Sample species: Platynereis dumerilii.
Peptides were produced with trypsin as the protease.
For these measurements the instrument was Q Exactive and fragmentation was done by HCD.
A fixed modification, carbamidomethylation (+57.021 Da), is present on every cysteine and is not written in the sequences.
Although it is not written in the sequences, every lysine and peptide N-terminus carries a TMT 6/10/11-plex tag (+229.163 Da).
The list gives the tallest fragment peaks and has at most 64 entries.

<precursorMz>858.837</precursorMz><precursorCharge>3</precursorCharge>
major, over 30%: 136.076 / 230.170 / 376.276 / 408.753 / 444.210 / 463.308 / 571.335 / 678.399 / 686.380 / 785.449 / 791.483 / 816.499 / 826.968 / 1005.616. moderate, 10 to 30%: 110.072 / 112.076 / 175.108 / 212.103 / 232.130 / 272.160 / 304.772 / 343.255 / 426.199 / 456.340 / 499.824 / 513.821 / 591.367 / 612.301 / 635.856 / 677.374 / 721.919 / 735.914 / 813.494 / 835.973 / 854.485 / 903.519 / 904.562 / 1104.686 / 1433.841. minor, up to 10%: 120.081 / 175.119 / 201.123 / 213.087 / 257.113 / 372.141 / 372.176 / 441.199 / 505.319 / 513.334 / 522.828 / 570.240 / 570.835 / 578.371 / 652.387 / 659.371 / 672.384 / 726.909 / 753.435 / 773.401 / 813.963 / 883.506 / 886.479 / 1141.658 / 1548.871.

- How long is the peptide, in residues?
  17 residues long.

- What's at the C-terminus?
  The residue is lysine (K).

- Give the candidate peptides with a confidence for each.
  NKDPIN(+0.98)ETVVTLLSQSK
Est. probability: 99%

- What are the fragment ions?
  TV internal at 201.123, DP internal at 213.087, intact tag at 230.170, y1 at 376.276, b3^2+ at 408.753, DPIN(+0.98) internal at 441.199, y2 at 463.308, b5^2+ at 513.821, b6^2+ at 571.335, y3 at 591.367, b7^2+ at 635.856, b8-H2O^2+ at 677.374, y4 at 678.399, b8^2+ at 686.380, b9-H2O^2+ at 726.909, b9^2+ at 735.914, b10^2+ at 785.449, y5 at 791.483, b3 at 816.499, b11-H2O^2+ at 826.968, b11^2+ at 835.973, b12-H2O^2+ at 883.506, y6 at 904.562, y7 at 1005.616, y8 at 1104.686, b6 at 1141.658, y11 at 1433.841, y12 at 1548.871